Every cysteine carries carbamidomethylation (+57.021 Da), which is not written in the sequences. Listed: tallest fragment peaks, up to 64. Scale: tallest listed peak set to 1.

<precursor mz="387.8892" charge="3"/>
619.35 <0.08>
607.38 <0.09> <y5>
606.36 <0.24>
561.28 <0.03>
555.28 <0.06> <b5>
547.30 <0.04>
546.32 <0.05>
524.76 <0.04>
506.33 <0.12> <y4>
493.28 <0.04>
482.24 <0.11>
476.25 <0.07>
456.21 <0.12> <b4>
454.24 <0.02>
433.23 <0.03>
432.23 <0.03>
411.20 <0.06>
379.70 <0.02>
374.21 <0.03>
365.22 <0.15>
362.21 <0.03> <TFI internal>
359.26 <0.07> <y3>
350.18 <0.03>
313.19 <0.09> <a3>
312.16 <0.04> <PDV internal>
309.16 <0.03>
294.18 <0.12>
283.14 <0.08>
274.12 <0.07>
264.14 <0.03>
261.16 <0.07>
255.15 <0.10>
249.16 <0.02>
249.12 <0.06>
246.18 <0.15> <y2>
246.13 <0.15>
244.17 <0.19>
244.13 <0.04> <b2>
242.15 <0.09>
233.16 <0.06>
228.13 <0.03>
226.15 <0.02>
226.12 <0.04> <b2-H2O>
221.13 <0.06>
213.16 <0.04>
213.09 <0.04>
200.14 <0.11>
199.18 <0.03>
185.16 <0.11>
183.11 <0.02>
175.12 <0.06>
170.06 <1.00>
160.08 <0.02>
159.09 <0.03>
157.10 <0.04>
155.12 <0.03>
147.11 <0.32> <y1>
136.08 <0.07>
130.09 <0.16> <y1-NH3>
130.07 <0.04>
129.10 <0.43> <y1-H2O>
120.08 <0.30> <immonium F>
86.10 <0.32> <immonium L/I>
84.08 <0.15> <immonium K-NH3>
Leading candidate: DKPDVTFIVK [firm]
Theoretical neutral mass: 1160.6441 Da
Error: +1.4 ppm
Cleavages seen: 7 of 9
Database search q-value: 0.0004
Protein's organism: Psylliodes chrysocephalus
Neutral mass: 1160.646 Da
Order not shown by the fragments: D1-K2, P3-D4

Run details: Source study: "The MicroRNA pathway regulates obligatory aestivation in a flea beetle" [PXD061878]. Taxonomy: Psylliodes chrysocephalus. Recorded for this sample: material: whole body, adult females (pool of 4). Cleaved with trypsin. Which instrument and fragmentation? Q Exactive and HCD.